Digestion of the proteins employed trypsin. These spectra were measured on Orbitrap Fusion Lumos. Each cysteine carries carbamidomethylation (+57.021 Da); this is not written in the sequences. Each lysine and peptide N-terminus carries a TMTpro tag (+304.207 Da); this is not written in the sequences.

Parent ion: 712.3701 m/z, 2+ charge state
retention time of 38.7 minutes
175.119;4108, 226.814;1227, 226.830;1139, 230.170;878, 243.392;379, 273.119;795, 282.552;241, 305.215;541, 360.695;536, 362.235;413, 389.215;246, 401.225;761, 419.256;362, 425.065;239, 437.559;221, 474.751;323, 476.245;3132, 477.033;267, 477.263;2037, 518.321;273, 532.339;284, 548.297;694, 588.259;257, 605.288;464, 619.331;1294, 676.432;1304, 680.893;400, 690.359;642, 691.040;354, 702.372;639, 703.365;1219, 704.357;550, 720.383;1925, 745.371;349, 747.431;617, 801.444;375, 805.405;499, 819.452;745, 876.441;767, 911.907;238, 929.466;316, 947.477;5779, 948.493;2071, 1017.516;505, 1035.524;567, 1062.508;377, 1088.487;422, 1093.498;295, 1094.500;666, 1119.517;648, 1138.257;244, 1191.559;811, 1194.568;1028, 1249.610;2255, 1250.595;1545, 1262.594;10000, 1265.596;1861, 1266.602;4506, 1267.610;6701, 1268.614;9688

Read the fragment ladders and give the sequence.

Precursor m/z 712.3701, charge 2+, neutral mass 1422.726 Da.

y ions in order from the C-terminus, measured from water plus a proton (19.018):
y1 175.119: +156.101 = R
y3 389.215: +214.096 = maybe D + V; order not shown
y4 476.245: +87.030 = S
y5 605.288: +129.043 = E
y6 704.357: +99.069 = V
y7 805.405: +101.048 = T
y8 876.441: +71.036 = A
y9 947.477: +71.036 = A
y10 1062.508: +115.031 = D
The gap from the last y ion to the whole peptide (MH+) is 361.22, which corresponds to G with the terminal +304.21

b ions, from the N-terminus, starting at a proton (1.007):
b1 362.235: +361.228 = G with the terminal +304.21
b2 477.263: +115.028 = D
b3 548.297: +71.034 = A
b4 619.331: +71.034 = A
b5 720.383: +101.052 = T
b6 819.452: +99.069 = V
b7 948.493: +129.041 = E
b8 1035.524: +87.031 = S
b10 1249.610: +214.086 = maybe D + V; order not shown
Last b -> MH+ - H2O (whole peptide): 156.11 = R

That gives GDAATVES(214.086 Da)R; these steps do not settle the rest.

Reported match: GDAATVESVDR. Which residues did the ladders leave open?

214.086 Da is VD, whose residues add up to 214.095.
The peptide's calculated mass is 1422.728 Da.

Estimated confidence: 99%
Labelled peaks: 175.119: y1 | 273.119: y2-NH3 | 305.215: tag ion | 362.235: b1 | 389.215: y3 | 476.245: y4 | 477.263: b2 | 548.297: b3 | 588.259: y5-NH3 | 605.288: y5 | 619.331: b4 | 702.372: b5-H2O | 703.365: p-H2O^2 | 704.357: y6 | 720.383: b5 | 801.444: b6-H2O | 805.405: y7 | 819.452: b6 | 876.441: y8 | 929.466: y9-H2O | 947.477: y9 | 948.493: b7 | 1017.516: b8-H2O | 1035.524: b8 | 1062.508: y10 | 1249.610: b10